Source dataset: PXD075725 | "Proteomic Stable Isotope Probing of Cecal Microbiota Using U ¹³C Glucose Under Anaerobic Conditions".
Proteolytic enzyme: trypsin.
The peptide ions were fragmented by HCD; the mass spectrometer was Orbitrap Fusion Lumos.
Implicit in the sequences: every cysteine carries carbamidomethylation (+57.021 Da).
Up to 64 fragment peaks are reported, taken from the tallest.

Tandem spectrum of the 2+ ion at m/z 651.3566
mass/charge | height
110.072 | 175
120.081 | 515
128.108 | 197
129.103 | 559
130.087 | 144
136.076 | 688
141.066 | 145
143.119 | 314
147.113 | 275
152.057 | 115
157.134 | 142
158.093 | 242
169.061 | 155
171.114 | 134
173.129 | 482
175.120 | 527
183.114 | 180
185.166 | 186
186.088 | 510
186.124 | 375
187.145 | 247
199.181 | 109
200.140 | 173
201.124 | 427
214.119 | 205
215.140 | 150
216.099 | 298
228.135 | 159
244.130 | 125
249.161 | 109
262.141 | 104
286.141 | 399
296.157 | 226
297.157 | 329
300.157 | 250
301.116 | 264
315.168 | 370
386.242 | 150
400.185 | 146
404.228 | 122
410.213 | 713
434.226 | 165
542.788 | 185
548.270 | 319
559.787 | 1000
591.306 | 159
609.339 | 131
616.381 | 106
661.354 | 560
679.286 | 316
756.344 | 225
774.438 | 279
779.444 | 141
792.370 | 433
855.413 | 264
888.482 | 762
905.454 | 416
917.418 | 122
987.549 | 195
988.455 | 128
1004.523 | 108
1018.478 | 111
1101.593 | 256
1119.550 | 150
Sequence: VTNVNILNTADK
Posterior probability: 99%
Monoisotopic mass: 1300.6987 Da
Share of listed intensity explained: 32%
Bonds covered: 9 of 11
Precursor neutral mass: 1300.699 Da
Stretches of unproven order: V1-T2, T9-A10
Matched peaks:
y1	147.113
y2	262.141
y4	434.226
y5	548.270
y6	661.354
y7	774.438
y8	888.482
y9	987.549
y10	1101.593
b2	201.124
b3	315.168
y1-H2O	129.103
y1-NH3	130.087
y2-H2O	244.130
y10-NH3 2+	542.788
b2-H2O	183.114
b3-H2O	297.157
a2	173.129
Likely interfering peptide: GDLYVTDTEYK [z=2] - b3 286.141, y6 756.344, y7 855.413, y8 1018.478